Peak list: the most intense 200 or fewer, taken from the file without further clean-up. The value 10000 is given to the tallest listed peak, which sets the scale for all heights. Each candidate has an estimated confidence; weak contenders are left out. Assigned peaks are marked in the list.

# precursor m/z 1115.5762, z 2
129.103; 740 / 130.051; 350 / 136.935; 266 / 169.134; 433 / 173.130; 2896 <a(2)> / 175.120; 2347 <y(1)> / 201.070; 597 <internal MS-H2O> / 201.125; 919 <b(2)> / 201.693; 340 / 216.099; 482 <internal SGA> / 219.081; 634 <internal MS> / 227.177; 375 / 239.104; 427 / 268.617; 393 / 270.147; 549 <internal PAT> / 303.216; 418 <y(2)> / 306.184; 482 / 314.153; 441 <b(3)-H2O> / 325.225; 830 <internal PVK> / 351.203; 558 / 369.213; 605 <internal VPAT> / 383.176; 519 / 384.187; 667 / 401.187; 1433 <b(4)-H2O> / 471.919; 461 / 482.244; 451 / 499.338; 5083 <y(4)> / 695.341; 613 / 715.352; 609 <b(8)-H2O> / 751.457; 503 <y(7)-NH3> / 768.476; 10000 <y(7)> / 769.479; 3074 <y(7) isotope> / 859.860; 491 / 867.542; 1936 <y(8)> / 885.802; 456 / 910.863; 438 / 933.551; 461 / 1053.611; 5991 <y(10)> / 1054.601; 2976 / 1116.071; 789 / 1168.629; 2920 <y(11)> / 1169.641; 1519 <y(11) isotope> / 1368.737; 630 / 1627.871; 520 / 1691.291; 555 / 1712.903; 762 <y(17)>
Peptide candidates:
1. SLMSVSGAETVN[Deamidated]GEVPATPVKR (fairly confident, 90%)
PTMs: deamidation on N12 | Chemical formula: C94H160N26O34S | Calculated monoisotopic mass: 2229.1311 Da | Mass error: +3.0 ppm | Precursor neutral mass: 2229.138 Da

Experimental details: The sample derives from Homo sapiens. Peptides were generated by digestion with trypsin. Fragment ions were generated by HCD.